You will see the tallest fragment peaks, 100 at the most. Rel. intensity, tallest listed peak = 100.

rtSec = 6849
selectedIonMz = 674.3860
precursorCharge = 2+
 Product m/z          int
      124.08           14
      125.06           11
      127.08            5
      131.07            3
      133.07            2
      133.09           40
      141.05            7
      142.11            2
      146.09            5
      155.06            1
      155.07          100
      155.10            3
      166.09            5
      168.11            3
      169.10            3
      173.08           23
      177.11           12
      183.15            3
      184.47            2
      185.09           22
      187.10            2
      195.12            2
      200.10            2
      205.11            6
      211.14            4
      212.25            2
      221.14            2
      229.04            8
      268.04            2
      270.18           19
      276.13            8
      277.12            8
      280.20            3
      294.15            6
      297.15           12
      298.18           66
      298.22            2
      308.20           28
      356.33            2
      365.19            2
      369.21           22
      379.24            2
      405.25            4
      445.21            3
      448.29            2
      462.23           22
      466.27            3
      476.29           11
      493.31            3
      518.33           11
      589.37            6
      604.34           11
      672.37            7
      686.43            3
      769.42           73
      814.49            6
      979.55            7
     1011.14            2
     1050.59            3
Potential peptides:
- (+42.01)-AALAPLPPLPAQF, 99%
Modifications: acetylation on the N-terminus
Elemental formula: C66H102N14O16
Error: -1.8 ppm
Share of listed intensity explained: 56%
Bonds covered: 10 of 12
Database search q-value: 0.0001
Species: Homo sapiens
Observed mass: 1346.757 Da
Order not shown by the fragments: A1-A2, P8-L9
Ions assigned: 166.09 -> y(1) | 169.10 -> int AP | 183.15 -> int PL-CO | 185.09 -> b(2) | 200.10 -> int AQ | 211.14 -> int PL | 270.18 -> a(3) | 276.13 -> y(2)-H2O | 277.12 -> y(2)-NH3 | 294.15 -> y(2) | 297.15 -> int PAQ | 298.18 -> b(3) | 308.20 -> int PLP | 365.19 -> y(3) | 369.21 -> b(4) | 379.24 -> int APLP | 405.25 -> int PLPP | 445.21 -> y(4)-NH3 | 462.23 -> y(4) | 466.27 -> b(5) | 476.29 -> int PPLPA | 518.33 -> int PLPPL | 604.34 -> int PPLPAQ | 672.37 -> y(6) | 769.42 -> y(7) | 979.55 -> y(9) | 1050.59 -> y(10)

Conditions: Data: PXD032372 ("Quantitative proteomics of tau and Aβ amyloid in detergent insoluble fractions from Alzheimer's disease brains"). The sample under study is from Homo sapiens. Conditions of this sample: material: frontal cortex; clinical group: Alzheimer's disease. Proteins were proteolysed with Lys-N. Fragmentation by HCD; spectra measured on Orbitrap Eclipse.